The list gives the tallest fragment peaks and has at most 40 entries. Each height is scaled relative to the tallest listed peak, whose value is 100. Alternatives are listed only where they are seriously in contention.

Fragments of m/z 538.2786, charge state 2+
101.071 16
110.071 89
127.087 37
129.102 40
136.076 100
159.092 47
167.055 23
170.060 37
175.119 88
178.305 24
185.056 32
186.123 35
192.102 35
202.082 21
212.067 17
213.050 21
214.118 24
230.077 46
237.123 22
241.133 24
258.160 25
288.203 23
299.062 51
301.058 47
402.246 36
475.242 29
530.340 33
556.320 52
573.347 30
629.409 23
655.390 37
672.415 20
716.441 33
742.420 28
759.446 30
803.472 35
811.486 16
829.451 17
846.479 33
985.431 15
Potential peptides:
* DNSSVK(carb)NLR | 90%
PTMs: carbamylation on K6; Theoretical neutral mass: 1074.5418 Da; Mass error: +0.8 ppm; Precursor neutral mass: 1074.543 Da; Residues whose order the peaks leave open: D1-N2
Peak identities:
101.071 16 unknown
110.071 89 unknown
127.087 37 unknown
129.102 40 unknown
136.076 100 unknown
159.092 47 unknown
167.055 23 unknown
170.060 37 unknown
175.119 88 y1
178.305 24 unknown
185.056 32 unknown
186.123 35 unknown
192.102 35 unknown
202.082 21 a2
212.067 17 b2-H2O
213.050 21 b2-NH3
214.118 24 unknown
230.077 46 b2
237.123 22 unknown
241.133 24 unknown
258.160 25 unknown
288.203 23 y2
299.062 51 unknown
301.058 47 unknown
402.246 36 y3
475.242 29 unknown
530.340 33 unknown
556.320 52 y4-NH3
573.347 30 y4
629.409 23 unknown
655.390 37 y5-NH3
672.415 20 y5
716.441 33 unknown
742.420 28 y6-NH3
759.446 30 y6
803.472 35 unknown
811.486 16 unknown
829.451 17 y7-NH3
846.479 33 y7
985.431 15 unknown

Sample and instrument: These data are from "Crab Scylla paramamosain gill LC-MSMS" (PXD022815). The sample comes from Scylla paramamosain. Label-free proteomics of mud crab gills to study responses to low (5 ppt) and high (33 ppt) salinity compared with 25 ppt control, after 6 hours and 10 days of exposure. Three individuals per group were sampled. The peptides come from proteins digested with trypsin. Tandem mass spectra were obtained on Orbitrap Fusion Lumos by means of HCD fragmentation.